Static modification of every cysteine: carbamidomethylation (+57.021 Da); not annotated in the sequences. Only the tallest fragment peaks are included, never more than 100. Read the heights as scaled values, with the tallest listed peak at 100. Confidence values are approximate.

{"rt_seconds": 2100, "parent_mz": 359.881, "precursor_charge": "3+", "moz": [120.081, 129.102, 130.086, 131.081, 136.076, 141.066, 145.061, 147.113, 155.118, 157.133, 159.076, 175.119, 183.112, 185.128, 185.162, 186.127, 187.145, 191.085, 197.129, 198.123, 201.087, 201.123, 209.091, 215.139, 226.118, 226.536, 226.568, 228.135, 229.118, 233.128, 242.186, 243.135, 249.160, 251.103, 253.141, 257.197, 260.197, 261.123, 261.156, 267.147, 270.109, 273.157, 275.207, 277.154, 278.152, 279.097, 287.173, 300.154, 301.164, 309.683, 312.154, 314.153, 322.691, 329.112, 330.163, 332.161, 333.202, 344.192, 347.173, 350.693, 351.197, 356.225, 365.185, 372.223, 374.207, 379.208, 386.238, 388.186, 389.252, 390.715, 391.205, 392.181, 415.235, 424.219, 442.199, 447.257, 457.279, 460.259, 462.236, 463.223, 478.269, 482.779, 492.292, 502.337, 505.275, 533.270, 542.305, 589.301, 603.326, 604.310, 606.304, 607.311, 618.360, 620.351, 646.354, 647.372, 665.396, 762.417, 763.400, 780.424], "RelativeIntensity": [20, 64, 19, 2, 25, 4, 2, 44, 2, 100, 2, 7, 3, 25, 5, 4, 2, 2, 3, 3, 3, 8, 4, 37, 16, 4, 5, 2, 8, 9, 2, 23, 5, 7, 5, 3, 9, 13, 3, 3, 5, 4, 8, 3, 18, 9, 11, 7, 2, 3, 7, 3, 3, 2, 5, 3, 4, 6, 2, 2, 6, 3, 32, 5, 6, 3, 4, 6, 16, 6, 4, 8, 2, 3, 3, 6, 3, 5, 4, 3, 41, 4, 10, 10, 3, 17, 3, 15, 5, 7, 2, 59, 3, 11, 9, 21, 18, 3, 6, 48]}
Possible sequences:
* IAIDYINKK 99%
PTMs: none | Molecular formula: C50H84N12O14 | Monoisotopic mass: 1076.6230 Da | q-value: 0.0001 | Protein match: FAD:protein FMN transferase (Ferpe_1092, H9UCF4) | Precursor neutral mass: 1076.621 Da | Residues the ladder does not order: none
Marked peaks: y1-H2O = 129.10; y1-NH3 = 130.09; immonium Y = 136.08; y1 = 147.11; a2 = 157.13; b2 = 185.13; y2-H2O = 257.20; y2 = 275.21; internal-AID = 300.15; y5++ = 333.20; y3-NH3 = 372.22; y3 = 389.25; y6++ = 390.72; internal-IDY = 392.18; y7++ = 447.26; y8++ = 482.78; y4 = 502.34; y5 = 665.40; y6-H2O = 762.42; y6-NH3 = 763.40; y6 = 780.42

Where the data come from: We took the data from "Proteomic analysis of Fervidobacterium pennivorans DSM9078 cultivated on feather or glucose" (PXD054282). The specimen is from Fervidobacterium pennivorans DSM 9078. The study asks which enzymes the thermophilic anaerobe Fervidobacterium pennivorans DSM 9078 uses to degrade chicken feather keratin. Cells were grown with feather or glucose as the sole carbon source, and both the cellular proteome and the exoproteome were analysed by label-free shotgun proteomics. Experimental condition: strain: DSM 9078; genome: CP003260. Enzyme used for proteolysis: trypsin. Acquisition instrument: Orbitrap Exploris 480.